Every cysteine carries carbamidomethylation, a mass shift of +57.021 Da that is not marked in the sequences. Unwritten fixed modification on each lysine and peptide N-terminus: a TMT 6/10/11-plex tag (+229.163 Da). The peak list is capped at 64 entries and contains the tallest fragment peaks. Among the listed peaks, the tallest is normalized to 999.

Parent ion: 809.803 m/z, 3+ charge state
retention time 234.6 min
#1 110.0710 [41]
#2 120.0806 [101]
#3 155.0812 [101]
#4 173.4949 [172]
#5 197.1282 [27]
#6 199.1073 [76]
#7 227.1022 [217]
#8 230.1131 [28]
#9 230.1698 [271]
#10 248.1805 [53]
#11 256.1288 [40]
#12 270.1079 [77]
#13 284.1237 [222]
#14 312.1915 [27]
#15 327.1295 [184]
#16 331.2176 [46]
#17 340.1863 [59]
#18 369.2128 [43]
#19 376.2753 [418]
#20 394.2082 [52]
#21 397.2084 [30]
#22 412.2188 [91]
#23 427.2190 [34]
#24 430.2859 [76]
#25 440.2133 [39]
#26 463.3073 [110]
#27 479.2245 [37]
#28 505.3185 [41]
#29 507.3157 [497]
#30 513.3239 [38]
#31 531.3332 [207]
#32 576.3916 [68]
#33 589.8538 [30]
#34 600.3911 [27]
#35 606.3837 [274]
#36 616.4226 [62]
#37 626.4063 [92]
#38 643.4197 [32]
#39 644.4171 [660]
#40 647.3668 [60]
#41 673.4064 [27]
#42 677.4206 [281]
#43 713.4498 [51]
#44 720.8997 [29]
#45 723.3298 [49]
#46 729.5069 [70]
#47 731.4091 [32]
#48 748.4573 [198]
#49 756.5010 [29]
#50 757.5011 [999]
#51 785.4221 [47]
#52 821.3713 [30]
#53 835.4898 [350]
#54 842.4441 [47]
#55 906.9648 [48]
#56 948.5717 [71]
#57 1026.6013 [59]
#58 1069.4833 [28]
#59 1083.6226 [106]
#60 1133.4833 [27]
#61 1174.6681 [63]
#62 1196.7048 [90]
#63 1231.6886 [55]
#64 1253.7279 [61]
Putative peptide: TVTLIPGDGIGPEISAAVMK (confidence 99%)
PTMs: only the fixed ones
Elemental formula: C103[13C]8H189N23[15N]2O32S
Bonds covered: 16 of 19
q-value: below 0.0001
Explained peaks: int. PG at 155.0812; int. PE-CO at 199.1073; int. PE at 227.1022; int. SAA at 230.1131; intact tag at 230.1698; int. PGD at 270.1079; int. GPE at 284.1237; int. PGDG at 327.1295; b1 at 331.2176; int. PEI at 340.1863; y1 at 376.2753; int. IGPE at 397.2084; int. PEIS at 427.2190; b2 at 430.2859; int. PGDGI at 440.2133; y2 at 507.3157; b3-H2O at 513.3239; b3 at 531.3332; y3 at 606.3837; a4 at 616.4226; b4-H2O at 626.4063; b4 at 644.4171; y4 at 677.4206; a5 at 729.5069; y5 at 748.4573; b5 at 757.5011; y6 at 835.4898; y7 at 948.5717; b8 at 1026.6013; b9 at 1083.6226; y9 at 1174.6681; b10 at 1196.7048; y10 at 1231.6886; b11 at 1253.7279

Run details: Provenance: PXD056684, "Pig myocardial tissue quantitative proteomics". The biological material was derived from Sus scrofa domesticus. The sample: strain: Large White; material: myocardial tissue. The peptides result from digestion with trypsin. The fragmentation method was HCD, and the measurements were made on Orbitrap Fusion.